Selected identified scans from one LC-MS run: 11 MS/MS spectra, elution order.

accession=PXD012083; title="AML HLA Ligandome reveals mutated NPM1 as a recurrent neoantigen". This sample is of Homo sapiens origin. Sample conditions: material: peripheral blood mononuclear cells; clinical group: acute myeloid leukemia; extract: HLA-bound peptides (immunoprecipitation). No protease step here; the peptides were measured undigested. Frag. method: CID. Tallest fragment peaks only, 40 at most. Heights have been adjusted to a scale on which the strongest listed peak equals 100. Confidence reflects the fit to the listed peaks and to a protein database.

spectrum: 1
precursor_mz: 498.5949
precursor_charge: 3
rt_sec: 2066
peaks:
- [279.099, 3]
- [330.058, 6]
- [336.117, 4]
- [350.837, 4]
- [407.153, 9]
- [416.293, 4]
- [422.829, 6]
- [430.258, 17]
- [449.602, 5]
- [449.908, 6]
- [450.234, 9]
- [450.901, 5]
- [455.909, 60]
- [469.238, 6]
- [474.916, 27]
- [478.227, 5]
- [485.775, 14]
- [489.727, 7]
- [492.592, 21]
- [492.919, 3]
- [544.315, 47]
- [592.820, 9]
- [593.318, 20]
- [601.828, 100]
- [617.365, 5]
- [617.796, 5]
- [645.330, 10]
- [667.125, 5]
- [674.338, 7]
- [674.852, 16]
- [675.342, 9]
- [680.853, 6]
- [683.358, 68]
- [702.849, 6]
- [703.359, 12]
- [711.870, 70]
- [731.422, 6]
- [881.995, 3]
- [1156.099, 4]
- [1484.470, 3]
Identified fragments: 416.29 y3 +RIK | 617.37 y5 +NS | 731.42 y6 +N | 430.26 y7²⁺ +K | 544.32 y9²⁺ +VE | 601.83 y10²⁺ +D | 683.36 y11²⁺ +Y | 455.91 y11³⁺ | 711.87 y12²⁺ +G | 474.92 y12³⁺ | 407.15 b4 | 617.80 b11²⁺ | 674.34 b12²⁺ +I | 485.78 y8-H2O²⁺ | 592.82 y10-H2O²⁺ | 593.32 y10-NH3²⁺ | 674.85 y11-NH3²⁺ | 703.36 y12-NH3²⁺ | 492.59 precursor-H2O³⁺ | 492.92 precursor-NH3³⁺ | 279.10 internal-YD | 336.12 internal-GYD
Proposed sequence: AGYDVEKNNSRIK (prob. 99%)

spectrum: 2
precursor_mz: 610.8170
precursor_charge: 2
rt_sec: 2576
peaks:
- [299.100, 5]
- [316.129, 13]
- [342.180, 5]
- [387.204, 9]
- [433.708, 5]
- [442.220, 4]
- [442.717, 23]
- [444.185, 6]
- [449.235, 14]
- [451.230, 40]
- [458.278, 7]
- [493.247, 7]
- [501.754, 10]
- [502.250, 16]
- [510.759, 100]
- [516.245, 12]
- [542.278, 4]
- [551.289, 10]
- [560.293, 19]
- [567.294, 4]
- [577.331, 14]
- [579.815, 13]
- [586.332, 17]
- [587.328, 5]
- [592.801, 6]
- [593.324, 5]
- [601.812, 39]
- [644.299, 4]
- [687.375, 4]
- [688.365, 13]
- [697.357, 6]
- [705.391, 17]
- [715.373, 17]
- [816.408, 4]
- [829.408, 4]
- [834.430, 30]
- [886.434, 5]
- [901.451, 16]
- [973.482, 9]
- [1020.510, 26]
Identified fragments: 449.24 y5 | 577.33 y6 +K | 705.39 y7 +Q | 834.43 y8 +E | 1020.51 y9 +W | 510.76 y9²⁺ | 567.29 y10²⁺ +L | 387.20 b3 +SLW | 516.25 b4 +E | 644.30 b5 +Q | 829.41 b7 +KG | 886.43 b8 +G | 973.48 b9 +S | 551.29 b10²⁺ +K | 560.29 y6-NH3 | 687.38 y7-H2O | 688.37 y7-NH3 | 816.41 y8-H2O | 501.75 y9-H2O²⁺ | 502.25 y9-NH3²⁺ | 542.28 b10-H2O²⁺ | 601.81 precursor-H2O²⁺ | 316.13 internal-WE | 444.19 internal-WEQ
Proposed sequence: SLWEQKGGSKT (prob. 99%)

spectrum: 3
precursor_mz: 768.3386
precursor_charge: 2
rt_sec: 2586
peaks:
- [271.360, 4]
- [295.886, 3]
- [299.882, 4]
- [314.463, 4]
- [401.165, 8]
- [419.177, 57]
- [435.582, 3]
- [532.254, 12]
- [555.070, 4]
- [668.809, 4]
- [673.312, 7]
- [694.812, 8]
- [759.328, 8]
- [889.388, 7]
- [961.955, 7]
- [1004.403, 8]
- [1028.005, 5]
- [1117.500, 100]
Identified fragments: 419.18 y4 | 673.31 b6 | 889.39 b8 +SE | 1117.50 b10 +DL | 694.81 b13²⁺ +PSS | 401.17 y4-H2O | 759.33 precursor-H2O²⁺
Proposed sequence: AENETKSEDLPSSE (prob. 90%)

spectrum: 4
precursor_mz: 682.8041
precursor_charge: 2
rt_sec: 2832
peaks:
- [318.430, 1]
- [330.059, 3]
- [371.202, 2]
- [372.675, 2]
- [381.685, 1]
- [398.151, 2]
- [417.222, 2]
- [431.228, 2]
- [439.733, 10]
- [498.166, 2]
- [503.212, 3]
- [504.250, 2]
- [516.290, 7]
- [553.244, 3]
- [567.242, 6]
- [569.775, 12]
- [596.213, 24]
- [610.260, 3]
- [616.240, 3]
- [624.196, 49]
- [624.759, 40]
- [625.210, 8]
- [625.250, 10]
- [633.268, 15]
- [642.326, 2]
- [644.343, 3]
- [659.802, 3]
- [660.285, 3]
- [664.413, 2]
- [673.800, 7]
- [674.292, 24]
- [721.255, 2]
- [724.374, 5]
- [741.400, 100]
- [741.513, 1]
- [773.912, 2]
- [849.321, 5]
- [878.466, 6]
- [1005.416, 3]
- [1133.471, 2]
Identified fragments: 516.29 y4 | 644.34 y5 +Q | 741.40 y6 +P | 371.20 y6²⁺ | 878.47 y7 +H | 439.73 y7²⁺ | 504.25 y8²⁺ +E | 569.78 y9²⁺ +M | 721.26 b6 | 849.32 b7 +Q | 1005.42 b8 +R | 503.21 b8²⁺ | 1133.47 b9 +Q | 567.24 b9²⁺ | 724.37 y6-NH3 | 431.23 y7-NH3²⁺ | 673.80 precursor-H2O²⁺ | 674.29 precursor-NH3²⁺ | 398.15 internal-MEH
Proposed sequence: (pyro)-QDMEHPQRQNV (prob. 99%)

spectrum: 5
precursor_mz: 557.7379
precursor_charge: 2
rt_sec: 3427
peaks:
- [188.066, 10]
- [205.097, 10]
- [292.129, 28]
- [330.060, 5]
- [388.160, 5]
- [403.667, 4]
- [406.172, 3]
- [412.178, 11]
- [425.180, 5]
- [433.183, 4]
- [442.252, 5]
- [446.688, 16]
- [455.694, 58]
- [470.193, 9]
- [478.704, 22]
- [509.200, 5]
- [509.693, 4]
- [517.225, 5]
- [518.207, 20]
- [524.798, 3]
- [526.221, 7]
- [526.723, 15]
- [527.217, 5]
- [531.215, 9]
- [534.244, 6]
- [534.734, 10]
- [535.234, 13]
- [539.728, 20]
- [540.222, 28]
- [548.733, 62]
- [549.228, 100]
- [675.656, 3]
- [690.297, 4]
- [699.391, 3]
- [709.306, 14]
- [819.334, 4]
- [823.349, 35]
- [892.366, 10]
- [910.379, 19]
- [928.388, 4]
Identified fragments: 205.10 y1 +W | 292.13 y2 +S | 406.17 y3 +N | 690.30 y5 +HF | 478.70 y7²⁺ +HE | 425.18 b4 | 709.31 b6 +HF | 823.35 b7 +N | 412.18 b7²⁺ | 910.38 b8 +S | 455.69 b8²⁺ | 388.16 y3-H2O | 535.23 y4-H2O | 470.19 y7-NH3²⁺ | 403.67 b7-NH3²⁺ | 892.37 b8-H2O | 446.69 b8-H2O²⁺ | 548.73 precursor-H2O²⁺ | 549.23 precursor-NH3²⁺
Proposed sequence: GTHEHFNSW (prob. 99%)

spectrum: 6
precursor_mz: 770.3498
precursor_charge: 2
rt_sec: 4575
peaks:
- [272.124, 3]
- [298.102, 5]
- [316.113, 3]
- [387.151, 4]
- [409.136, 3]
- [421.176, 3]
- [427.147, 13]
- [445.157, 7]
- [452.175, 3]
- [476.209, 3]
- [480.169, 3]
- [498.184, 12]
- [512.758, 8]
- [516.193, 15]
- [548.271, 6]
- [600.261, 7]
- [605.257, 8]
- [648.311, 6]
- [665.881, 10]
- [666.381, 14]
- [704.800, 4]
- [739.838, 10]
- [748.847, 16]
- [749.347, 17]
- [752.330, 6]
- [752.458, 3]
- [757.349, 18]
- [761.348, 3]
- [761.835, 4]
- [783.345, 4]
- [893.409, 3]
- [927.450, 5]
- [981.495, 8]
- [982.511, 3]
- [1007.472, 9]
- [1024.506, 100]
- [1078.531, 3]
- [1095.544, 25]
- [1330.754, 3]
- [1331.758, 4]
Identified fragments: 757.35 y7 | 927.45 y9 +IG | 1024.51 y10 +P | 512.76 y10²⁺ | 1095.54 y11 +A | 548.27 y11²⁺ | 445.16 b4 | 516.19 b5 +A | 783.35 b8 +PIG | 1007.47 y10-NH3 | 1078.53 y11-NH3 | 427.15 b4-H2O | 498.18 b5-H2O | 761.35 precursor-H2O²⁺ | 761.84 precursor-NH3²⁺ | 298.10 internal-EEG-H2O | 316.11 internal-EEG | 387.15 internal-EEGA
Proposed sequence: EEEGAPIGTPRDPGD (prob. 85%); alternatively EEGEAPIGTPRDPGD (prob. 5%)
The peaks leave doubt about the order of one residue pair.

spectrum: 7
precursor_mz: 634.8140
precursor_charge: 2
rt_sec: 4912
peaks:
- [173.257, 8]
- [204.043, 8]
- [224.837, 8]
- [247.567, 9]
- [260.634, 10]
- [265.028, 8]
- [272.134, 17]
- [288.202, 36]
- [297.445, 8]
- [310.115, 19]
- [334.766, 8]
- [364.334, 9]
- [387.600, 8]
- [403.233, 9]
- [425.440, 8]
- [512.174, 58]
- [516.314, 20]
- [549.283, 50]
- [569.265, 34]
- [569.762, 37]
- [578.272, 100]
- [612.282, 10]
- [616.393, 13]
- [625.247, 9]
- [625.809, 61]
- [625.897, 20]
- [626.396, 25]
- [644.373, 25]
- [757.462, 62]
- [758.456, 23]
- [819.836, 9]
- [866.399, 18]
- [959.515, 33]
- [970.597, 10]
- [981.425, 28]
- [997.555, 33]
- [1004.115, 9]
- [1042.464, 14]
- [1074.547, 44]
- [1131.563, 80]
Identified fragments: 288.20 y2 +RI | 403.23 y3 +D | 516.31 y4 +L | 644.37 y5 +Q | 757.46 y6 +L | 959.52 y8 +SD | 1074.55 y9 +D | 1131.56 y10 +G | 310.12 b3 +HGD | 512.17 b5 +SD | 866.40 b8 +LQL | 981.43 b9 +D | 569.27 b10²⁺ +R | 625.81 precursor-H2O²⁺ | 272.13 internal-DR | 569.76 b10²⁺ M+1
Proposed sequence: HGDSDLQLDRI (prob. 99%)

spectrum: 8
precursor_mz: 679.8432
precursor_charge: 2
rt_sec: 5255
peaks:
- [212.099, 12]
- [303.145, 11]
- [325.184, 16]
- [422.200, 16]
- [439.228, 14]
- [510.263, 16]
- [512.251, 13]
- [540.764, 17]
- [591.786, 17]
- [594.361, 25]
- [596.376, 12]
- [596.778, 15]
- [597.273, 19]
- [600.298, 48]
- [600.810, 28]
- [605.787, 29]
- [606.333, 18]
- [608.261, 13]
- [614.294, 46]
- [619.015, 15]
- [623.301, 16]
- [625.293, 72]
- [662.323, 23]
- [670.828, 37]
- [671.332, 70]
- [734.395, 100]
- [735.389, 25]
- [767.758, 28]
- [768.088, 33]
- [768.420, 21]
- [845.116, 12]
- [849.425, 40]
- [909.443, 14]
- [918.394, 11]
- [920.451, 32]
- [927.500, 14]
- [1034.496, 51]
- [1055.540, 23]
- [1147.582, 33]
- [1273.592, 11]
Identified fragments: 606.33 y5 | 734.40 y6 +Q | 849.43 y7 +D | 920.45 y8 +A | 1034.50 y9 +N | 1147.58 y10 +L | 212.10 b2 +PN | 325.18 b3 +L | 439.23 b4 +N | 510.26 b5 +A | 625.29 b6 +D | 909.44 b8 +QR | 512.25 b9²⁺ +N | 540.76 b10²⁺ +G | 614.29 b11²⁺ +F | 422.20 b4-NH3 | 608.26 b6-NH3 | 605.79 b11-NH3²⁺ | 670.83 precursor-H2O²⁺ | 671.33 precursor-NH3²⁺
Proposed sequence: PNLNADQRNGFI (prob. 99%)

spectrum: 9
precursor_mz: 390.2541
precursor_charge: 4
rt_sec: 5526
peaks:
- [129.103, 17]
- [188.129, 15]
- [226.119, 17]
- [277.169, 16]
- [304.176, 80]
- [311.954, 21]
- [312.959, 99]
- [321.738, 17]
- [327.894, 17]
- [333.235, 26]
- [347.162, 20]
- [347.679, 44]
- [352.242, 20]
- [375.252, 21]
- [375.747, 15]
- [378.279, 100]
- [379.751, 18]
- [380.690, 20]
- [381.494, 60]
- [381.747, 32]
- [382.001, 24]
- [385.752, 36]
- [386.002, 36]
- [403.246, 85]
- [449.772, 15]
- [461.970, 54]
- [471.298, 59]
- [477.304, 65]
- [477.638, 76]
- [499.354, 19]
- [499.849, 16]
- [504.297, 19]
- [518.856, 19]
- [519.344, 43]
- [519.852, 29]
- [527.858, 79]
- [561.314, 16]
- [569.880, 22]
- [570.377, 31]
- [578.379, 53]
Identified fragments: 321.74 y5²⁺ | 378.28 y6²⁺ +I | 499.35 y8²⁺ +NK | 333.24 y8³⁺ | 527.86 y9²⁺ +G | 352.24 y9³⁺ | 578.38 y10²⁺ +T | 304.18 b2 +RF | 403.25 b3 +V | 504.30 b4 +T | 561.31 b5 +G | 471.30 b12³⁺ | 129.10 y1-H2O | 519.34 y9-NH3²⁺ | 569.88 y10-NH3²⁺ | 449.77 b8-H2O²⁺ | 375.25 a3 | 385.75 precursor-H2O⁴⁺ | 386.00 precursor-NH3⁴⁺ | 570.38 y10-NH3²⁺ M+1
Proposed sequence: RFVTGNKILRILK (prob. 99%)

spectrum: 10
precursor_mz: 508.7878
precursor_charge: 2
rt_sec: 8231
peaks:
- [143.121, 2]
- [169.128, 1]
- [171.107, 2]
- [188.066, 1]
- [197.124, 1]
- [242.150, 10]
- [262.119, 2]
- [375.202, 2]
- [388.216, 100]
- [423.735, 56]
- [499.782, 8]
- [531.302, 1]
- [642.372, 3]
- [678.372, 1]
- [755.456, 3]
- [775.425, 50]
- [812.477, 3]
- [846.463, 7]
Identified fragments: 262.12 y2 +GW | 375.20 y3 +L | 531.30 y4 +R | 678.37 y5 +F | 775.43 y6 +P | 388.22 y6²⁺ | 846.46 y7 +A | 423.74 y7²⁺ | 242.15 b3 +GLA | 642.37 b6 +PFR | 755.46 b7 +L | 812.48 b8 +G | 499.78 precursor-H2O²⁺
Proposed sequence: GLAPFRLGW (prob. 99%)

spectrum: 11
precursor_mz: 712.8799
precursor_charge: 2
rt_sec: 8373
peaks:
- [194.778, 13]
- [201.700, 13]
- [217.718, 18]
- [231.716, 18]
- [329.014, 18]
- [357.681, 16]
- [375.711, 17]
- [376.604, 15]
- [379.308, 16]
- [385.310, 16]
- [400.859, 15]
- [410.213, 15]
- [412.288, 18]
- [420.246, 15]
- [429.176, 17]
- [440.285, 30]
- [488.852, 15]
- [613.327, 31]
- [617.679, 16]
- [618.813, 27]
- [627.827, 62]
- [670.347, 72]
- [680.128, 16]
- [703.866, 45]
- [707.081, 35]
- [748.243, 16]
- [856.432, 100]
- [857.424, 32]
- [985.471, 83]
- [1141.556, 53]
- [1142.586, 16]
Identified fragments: 613.33 y6 | 670.35 y7 +G | 856.43 y8 +W | 985.47 y9 +E | 1141.56 y11 +GV | 627.83 y12²⁺ +L | 440.29 b5 | 618.81 y12-H2O²⁺ | 412.29 a5 | 703.87 precursor-H2O²⁺
Proposed sequence: GLLGVEWGGLTHSV (prob. 90%)